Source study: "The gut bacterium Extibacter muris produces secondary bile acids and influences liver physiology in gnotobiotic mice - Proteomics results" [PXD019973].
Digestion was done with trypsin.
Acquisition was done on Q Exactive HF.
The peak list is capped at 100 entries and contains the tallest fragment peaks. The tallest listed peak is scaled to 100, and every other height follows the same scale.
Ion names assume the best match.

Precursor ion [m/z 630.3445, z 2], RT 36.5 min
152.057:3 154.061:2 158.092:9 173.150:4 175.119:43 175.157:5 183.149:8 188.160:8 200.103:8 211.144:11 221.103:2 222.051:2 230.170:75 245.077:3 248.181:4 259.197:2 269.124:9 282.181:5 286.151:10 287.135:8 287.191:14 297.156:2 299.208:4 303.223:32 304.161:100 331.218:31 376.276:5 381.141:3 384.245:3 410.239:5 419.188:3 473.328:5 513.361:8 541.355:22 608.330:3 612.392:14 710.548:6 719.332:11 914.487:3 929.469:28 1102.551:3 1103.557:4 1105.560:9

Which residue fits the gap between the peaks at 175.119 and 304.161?
Here the gap is 129.042, a match for glutamate (E) with its residue mass of 129.043.

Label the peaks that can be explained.
175.119 = y1, 304.161 = y2, 419.188 = y3, 719.332 = y6, 929.469 = y8, 331.218 = b1, 541.355 = b3, 612.392 = b4, 158.092 = y1-NH3, 286.151 = y2-H2O, 287.135 = y2-NH3, 303.223 = a1, 513.361 = a3, 183.149 = PL-CO internal, 200.103 = AQ internal, 211.144 = PL internal, 245.077 = DE internal, 282.181 = PLA internal, 410.239 = PLAQ internal, 230.170 = tag ion

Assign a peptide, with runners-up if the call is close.
(+229.16)-TPLAQTDER [high]

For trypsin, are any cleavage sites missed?
Missed sites: 0.

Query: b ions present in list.
b1, b3 and b4.